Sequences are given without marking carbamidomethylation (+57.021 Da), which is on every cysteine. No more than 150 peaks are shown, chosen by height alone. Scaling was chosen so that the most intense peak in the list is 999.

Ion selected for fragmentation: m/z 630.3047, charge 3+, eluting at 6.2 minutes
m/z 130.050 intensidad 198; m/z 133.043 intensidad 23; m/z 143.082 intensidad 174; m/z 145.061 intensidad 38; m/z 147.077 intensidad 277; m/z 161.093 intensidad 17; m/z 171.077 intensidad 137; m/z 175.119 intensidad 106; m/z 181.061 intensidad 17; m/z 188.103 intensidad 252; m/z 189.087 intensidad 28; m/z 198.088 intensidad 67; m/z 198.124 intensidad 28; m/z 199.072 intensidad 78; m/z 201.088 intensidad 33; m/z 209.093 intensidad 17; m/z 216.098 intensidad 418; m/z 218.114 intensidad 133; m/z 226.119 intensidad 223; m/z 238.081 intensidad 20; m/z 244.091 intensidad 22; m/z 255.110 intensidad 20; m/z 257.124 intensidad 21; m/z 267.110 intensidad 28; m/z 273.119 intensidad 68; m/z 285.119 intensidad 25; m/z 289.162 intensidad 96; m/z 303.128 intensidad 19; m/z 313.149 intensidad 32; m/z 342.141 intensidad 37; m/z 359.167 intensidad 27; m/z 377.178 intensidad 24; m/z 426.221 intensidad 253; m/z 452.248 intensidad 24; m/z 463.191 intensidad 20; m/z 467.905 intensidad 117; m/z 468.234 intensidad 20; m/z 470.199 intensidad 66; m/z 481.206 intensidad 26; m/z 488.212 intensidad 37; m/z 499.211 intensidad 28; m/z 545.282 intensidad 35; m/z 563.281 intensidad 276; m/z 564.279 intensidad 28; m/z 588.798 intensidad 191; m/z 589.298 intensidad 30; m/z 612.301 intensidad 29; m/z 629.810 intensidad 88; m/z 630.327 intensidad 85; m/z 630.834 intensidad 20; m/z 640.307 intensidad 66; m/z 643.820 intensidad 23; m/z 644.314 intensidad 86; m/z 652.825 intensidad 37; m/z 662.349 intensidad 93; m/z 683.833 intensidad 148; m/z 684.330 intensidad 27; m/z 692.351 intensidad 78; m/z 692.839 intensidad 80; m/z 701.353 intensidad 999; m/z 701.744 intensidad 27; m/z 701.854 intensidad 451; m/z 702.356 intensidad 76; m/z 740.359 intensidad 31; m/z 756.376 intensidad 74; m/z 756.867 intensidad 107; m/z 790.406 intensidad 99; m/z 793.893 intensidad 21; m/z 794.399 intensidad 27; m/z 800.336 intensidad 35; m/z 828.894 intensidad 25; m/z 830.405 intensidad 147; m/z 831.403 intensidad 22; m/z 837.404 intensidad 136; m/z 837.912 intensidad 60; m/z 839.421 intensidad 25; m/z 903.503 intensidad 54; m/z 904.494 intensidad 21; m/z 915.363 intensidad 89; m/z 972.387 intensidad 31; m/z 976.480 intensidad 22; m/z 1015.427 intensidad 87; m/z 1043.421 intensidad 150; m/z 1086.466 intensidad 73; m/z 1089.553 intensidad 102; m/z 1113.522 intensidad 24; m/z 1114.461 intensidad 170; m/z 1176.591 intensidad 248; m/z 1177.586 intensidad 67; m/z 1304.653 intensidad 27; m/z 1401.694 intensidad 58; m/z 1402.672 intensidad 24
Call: NTSGQPQSGELQVHHNR (prob. 99%)
Precursor mass error: -0.7 ppm | Matched intensity: 68% | From protein: Membrane protein insertase YidC (yidC, Q1CVG1)
Explained peaks:
175.119: y1 +R
289.162: y2 +N
426.221: y3 +H
563.281: y4 +H
662.349: y5 +V
790.406: y6 +Q
452.248: y7 2+ +L
1089.553: y9 +GE
545.282: y9 2+
1176.591: y10 +S
588.798: y10 2+
1304.653: y11 +Q
652.825: y11 2+
1401.694: y12 +P
701.353: y12 2+
793.893: y14 2+ +GQ
837.404: y15 2+ +S
216.098: b2 +NT
303.128: b3 +S
488.212: b5 +GQ
643.820: y11-H2O 2+
644.314: y11-NH3 2+
692.351: y12-H2O 2+
692.839: y12-NH3 2+
756.376: y13-H2O 2+
756.867: y13-NH3 2+
828.894: y15-NH3 2+
198.088: b2-H2O
199.072: b2-NH3
285.119: b3-H2O
342.141: b4-H2O
470.199: b5-H2O
188.103: a2
145.061: int(SG)
161.093: int(TS-CO)
171.077: int(TS-H2O)
189.087: int(TS)
198.124: int(QP-CO)
226.119: int(QP)
255.110: int(SGQ-H2O)
273.119: int(SGQ)
313.149: int(PQS)
499.211: int(PQSGE)
612.301: int(PQSGEL)
564.279: y4 13C
589.298: y10 2+ 13C
701.854: y12 2+ 13C
702.356: y12 2+ 13C2
794.399: y14 2+ 13C
837.912: y15 2+ 13C
1177.586: y10 13C

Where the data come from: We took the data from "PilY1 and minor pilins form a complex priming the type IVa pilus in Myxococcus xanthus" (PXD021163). Sampled organism(s): Myxococcus xanthus DK 1622. The peptides result from digestion with trypsin. The instrument in this experiment was Q Exactive.